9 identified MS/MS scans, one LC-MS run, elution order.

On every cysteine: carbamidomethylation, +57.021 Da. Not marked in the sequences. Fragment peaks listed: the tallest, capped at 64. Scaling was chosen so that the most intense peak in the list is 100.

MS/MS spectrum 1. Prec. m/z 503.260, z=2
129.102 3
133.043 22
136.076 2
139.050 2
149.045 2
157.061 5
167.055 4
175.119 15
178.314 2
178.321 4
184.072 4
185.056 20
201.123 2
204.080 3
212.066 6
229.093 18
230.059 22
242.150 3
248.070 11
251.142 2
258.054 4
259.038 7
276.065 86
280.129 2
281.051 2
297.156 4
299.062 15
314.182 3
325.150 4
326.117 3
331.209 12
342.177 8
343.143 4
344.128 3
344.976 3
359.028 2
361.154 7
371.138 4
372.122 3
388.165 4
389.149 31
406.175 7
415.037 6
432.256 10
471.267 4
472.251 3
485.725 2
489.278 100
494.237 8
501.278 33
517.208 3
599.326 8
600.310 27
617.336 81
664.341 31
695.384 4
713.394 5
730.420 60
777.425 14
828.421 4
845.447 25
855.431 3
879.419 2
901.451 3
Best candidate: NNIYPQTR
Probability correct: 95%
Also possible: none
Explained peaks:
imm Y: 136.076
y1: 175.119
b2-NH3: 212.066
b2: 229.093
y4(2+): 251.142
a3: 314.182
b3-NH3: 325.150
b3: 342.177
y4: 501.278
y5: 664.341
y6: 777.425
Probably mixed in: CDLQGTGVR [z=2] - b2 276.065, y3 331.209, b3 389.149, y4 432.256, y5 489.278, b4 517.208, y6 617.336, y7 730.420, y8 845.447

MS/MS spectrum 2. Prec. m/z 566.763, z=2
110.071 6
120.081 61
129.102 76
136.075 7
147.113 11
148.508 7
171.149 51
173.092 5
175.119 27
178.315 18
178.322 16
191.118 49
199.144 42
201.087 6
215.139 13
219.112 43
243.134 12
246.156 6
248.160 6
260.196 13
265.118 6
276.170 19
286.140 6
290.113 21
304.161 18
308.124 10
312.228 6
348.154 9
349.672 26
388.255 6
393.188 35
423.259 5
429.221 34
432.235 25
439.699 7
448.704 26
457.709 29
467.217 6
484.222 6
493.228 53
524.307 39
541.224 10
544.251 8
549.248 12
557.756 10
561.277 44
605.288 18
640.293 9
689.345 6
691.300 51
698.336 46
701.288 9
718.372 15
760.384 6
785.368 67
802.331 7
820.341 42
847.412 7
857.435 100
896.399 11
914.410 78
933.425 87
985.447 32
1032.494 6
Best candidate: FAESHEWAR
Probability correct: 99%
Also possible: none
Explained peaks:
imm H: 110.071
imm F: 120.081
int AE-CO: 173.092
y1: 175.119
a2: 191.118
int AE: 201.087
b2: 219.112
y2: 246.156
b3: 348.154
y5(2+): 349.672
y6(2+): 393.188
y3: 432.235
y7-H2O(2+): 448.704
y7(2+): 457.709
y8-H2O(2+): 484.222
y8(2+): 493.228
y4-NH3: 544.251
p-H2O(2+): 557.756
y4: 561.277
y5: 698.336
b6: 701.288
y6: 785.368
y7-H2O: 896.399
y7: 914.410
y8: 985.447
Probably mixed in: VVLEGNTDER [z=2] - b2 199.144, y2 304.161, b3 312.228, y6 691.300, y7 820.341, y8 933.425, y9 1032.494

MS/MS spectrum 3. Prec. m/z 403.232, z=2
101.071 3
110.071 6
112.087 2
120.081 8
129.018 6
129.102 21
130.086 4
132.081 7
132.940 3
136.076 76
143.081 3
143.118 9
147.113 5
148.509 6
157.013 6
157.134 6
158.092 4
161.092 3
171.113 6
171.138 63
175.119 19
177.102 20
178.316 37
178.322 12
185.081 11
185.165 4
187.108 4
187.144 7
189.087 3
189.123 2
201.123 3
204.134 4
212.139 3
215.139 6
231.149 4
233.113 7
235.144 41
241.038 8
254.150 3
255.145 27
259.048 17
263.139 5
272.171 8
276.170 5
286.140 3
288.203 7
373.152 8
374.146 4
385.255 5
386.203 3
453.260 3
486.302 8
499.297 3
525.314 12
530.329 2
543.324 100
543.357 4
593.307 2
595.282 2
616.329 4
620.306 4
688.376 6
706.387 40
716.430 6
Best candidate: VYGTLPR
Probability correct: 99%
Also possible: none
Explained peaks:
imm R-NH3: 112.087
imm Y: 136.076
y1-NH3: 158.092
y1: 175.119
int TL-CO: 187.144
int TL: 215.139
a2: 235.144
y2-NH3: 255.145
b2: 263.139
y2: 272.171
y3: 385.255
y4: 486.302
y5-H2O: 525.314
y5: 543.324
y6-H2O: 688.376
y6: 706.387

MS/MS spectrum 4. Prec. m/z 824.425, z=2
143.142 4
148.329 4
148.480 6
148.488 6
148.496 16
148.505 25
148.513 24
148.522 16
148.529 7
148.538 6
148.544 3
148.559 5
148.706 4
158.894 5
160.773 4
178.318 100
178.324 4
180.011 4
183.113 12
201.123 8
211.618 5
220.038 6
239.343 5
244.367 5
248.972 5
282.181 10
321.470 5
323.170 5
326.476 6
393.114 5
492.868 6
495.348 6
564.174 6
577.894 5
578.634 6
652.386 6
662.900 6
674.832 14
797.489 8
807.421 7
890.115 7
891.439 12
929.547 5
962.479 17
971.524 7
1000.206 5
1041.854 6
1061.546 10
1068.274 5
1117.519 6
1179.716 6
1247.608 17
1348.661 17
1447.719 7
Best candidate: VTVTGEVATQEEKEK
Probability correct: 90%
Also possible: none
Explained peaks:
b2-H2O: 183.113
b2: 201.123
b3-H2O: 282.181
y12(2+): 674.832
y7: 891.439
y8: 962.479
y9: 1061.546
y11: 1247.608
y12: 1348.661
y13: 1447.719

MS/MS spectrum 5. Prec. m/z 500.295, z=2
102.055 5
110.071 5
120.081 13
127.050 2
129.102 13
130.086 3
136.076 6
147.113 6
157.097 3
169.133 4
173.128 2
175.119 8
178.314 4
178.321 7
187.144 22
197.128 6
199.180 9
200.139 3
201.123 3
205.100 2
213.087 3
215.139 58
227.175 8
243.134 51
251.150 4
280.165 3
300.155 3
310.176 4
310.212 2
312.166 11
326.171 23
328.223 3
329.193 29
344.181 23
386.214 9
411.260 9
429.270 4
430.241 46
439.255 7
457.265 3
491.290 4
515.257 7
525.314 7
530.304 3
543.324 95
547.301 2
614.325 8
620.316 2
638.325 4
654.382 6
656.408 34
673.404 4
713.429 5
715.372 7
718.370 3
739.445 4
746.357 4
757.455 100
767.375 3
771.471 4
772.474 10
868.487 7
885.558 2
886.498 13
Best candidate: LETILTPGR
Probability correct: 99%
Also possible: none
Explained peaks:
imm E: 102.055
y1: 175.119
int IL-CO: 199.180
a2: 215.139
int IL: 227.175
b2: 243.134
int TIL-H2O: 310.212
y3-NH3: 312.166
b3-H2O: 326.171
int TIL: 328.223
y3: 329.193
b3: 344.181
a4: 429.270
y4: 430.241
b4-H2O: 439.255
b4: 457.265
p-H2O(2+): 491.290
y5-H2O: 525.314
y5: 543.324
y6: 656.408
y7-H2O: 739.445
y7: 757.455
y8-H2O: 868.487
y8: 886.498

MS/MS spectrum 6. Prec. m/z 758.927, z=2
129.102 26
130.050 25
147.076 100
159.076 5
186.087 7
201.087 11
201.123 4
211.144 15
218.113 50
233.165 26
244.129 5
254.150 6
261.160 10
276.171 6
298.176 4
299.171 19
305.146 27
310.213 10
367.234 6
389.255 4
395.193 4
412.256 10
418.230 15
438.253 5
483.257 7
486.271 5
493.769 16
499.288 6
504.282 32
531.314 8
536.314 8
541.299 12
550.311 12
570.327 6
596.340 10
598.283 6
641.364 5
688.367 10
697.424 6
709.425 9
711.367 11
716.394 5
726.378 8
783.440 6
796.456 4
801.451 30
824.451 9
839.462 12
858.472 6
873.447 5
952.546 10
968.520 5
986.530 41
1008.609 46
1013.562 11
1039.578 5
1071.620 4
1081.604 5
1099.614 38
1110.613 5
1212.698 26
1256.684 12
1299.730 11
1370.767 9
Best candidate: LFKDPSIGQLLSAQ
Probability correct: 90%
Also possible: none
Explained peaks:
y1-NH3: 130.050
y1: 147.076
int SA: 159.076
int GQ: 186.087
y2-NH3: 201.087
int SI: 201.123
y2: 218.113
a2: 233.165
int KD: 244.129
b2: 261.160
int FK: 276.171
int PSI: 298.176
int IGQ: 299.171
y3: 305.146
b3: 389.255
int IGQL: 412.256
y4: 418.230
int PSIGQ: 483.257
b4-H2O: 486.271
b9(2+): 493.769
b4: 504.282
y5: 531.314
b10(2+): 550.311
int PSIGQL: 596.340
y6-H2O: 641.364
b6: 688.367
y7: 716.394
b7-H2O: 783.440
b7: 801.451
b8: 858.472
b9-H2O: 968.520
b9: 986.530
y10: 1013.562
a10: 1071.620
b10-H2O: 1081.604
b10: 1099.614
b11: 1212.698
y12: 1256.684
b12: 1299.730
b13: 1370.767

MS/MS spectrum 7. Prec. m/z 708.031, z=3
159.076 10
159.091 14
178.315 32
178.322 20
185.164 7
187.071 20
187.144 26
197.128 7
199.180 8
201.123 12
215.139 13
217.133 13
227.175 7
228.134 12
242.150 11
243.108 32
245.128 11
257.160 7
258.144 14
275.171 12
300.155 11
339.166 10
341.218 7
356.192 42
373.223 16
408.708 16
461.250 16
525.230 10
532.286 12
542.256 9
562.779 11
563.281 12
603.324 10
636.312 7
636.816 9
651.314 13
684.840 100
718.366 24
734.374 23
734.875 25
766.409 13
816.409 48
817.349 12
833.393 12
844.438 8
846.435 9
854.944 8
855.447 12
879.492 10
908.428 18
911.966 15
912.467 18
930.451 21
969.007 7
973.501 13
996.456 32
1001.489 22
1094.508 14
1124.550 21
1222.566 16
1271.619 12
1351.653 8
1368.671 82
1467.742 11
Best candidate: ADLNQLVPFKYDWAWQK
Probability correct: 99%
Also possible: none
Explained peaks:
a2: 159.076
imm W: 159.091
b2: 187.071
int VP: 197.128
int PF-CO: 217.133
int LN: 228.134
int QL: 242.150
int NQ: 243.108
int PF: 245.128
y2-H2O: 257.160
y2-NH3: 258.144
y2: 275.171
b3: 300.155
int QLV: 341.218
int LNQ: 356.192
int PFK: 373.223
y3: 461.250
b5-NH3: 525.230
y4: 532.286
b5: 542.256
y8(2+): 562.779
y8(2+) isotope: 563.281
y9(2+): 636.312
y9(2+) isotope: 636.816
int PFKYD: 651.314
y10(2+): 684.840
y5: 718.366
y11(2+): 734.374
y11(2+) isotope: 734.875
y6: 833.393
y13-NH3(2+): 846.435
y13(2+): 854.944
y13(2+) isotope: 855.447
y14(2+): 911.966
y14(2+) isotope: 912.467
y7: 996.456
y8: 1124.550
y9: 1271.619
y10-NH3: 1351.653
y10: 1368.671
y11: 1467.742

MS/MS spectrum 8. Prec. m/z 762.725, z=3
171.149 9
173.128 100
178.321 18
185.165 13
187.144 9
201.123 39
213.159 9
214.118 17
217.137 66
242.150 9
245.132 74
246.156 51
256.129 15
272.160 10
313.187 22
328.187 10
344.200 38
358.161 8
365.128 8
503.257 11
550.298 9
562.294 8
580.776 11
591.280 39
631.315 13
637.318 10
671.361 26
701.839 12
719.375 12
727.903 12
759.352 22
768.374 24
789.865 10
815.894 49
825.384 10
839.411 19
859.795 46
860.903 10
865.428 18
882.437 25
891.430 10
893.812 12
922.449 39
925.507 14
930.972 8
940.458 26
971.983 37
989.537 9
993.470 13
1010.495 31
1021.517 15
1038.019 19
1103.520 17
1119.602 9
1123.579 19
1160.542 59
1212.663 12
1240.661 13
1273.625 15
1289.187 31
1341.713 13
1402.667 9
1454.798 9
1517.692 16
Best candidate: MLVVNVLDELGYTAHQAADAR
Probability correct: 99%
Also possible: none
Explained peaks:
int LV-CO: 185.165
int LV: 213.159
int VN: 214.118
a2: 217.137
b2: 245.132
y2: 246.156
int VVN: 313.187
int VLD: 328.187
b3: 344.200
int LDE: 358.161
y5: 503.257
y11(2+): 580.776
y6: 631.315
y12(2+): 637.318
y13(2+): 701.839
y14(2+): 759.352
y7: 768.374
y15(2+): 815.894
y8: 839.411
y16(2+): 865.428
y17(2+): 922.449
y9: 940.458
y18(2+): 971.983
y19(2+): 1021.517
y10: 1103.520
y11: 1160.542
y12: 1273.625
y13: 1402.667
y14: 1517.692
Probably mixed in: TVATTPGSVVFRNELLELIQYKPMSEK [z=4] - b2 201.123, b3 272.160, y5 591.280, y6 719.375, y7 882.437, y8 1010.495, y9 1123.579

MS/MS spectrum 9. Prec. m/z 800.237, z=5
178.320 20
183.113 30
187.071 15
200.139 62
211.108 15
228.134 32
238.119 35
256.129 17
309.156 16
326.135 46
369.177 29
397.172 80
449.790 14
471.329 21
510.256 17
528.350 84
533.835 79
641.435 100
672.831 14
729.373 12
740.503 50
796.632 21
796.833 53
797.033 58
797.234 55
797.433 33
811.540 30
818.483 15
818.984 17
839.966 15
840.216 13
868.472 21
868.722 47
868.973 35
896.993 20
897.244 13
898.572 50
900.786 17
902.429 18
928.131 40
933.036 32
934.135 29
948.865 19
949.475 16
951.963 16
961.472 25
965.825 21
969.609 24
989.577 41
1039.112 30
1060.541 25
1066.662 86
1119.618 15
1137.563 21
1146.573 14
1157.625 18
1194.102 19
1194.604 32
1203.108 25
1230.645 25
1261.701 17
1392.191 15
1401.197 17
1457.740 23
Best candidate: QVDALDAEALQHAISGSDVVISAAHFATLPASAVIGPVKK
Probability correct: 90%
Also possible: none
Explained peaks:
int DA: 187.071
a2: 200.139
b2-NH3: 211.108
b2: 228.134
int PAS-H2O: 238.119
int PAS: 256.129
b3-NH3: 326.135
b4-NH3: 397.172
y9(2+): 449.790
y4: 471.329
b5-NH3: 510.256
y5: 528.350
y11(2+): 533.835
y6: 641.435
b13-H2O(2+): 672.831
b14-H2O(2+): 729.373
y7: 740.503
p-H2O(5+): 796.632
p-NH3(5+): 796.833
p-NH3(5+) isotope: 797.033
p-NH3(5+) 2nd isotope: 797.234
p-NH3(5+) 3rd isotope: 797.433
y8: 811.540
y16(2+): 818.483
y16(2+) isotope: 818.984
y9: 898.572
b18-H2O(2+): 902.429
y19(2+): 933.036
b19-H2O(2+): 951.963
y10: 969.609
y20(2+): 989.577
y21(2+): 1039.112
y11: 1066.662
y35(3+): 1157.625
y26(2+): 1261.701
b28-NH3(2+): 1401.197
b14-H2O: 1457.740

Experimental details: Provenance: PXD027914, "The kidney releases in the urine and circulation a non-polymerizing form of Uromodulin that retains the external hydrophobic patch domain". The study asks whether a non-polymerizing form of uromodulin that keeps the external hydrophobic patch (THP+EHP) exists in urine and serum. Uromodulin was immunoprecipitated from human urine (after removing polymerizing THP) or from serum and digested with trypsin or chymotrypsin to map its C terminus by LC-MS/MS with different fragmentation modes. The sample: organism: Homo sapiens; method: Orbitrap Fusion Lumos, trypsin digest, EThcD. The enzyme used for digestion was trypsin. Ions fragmented via HCD.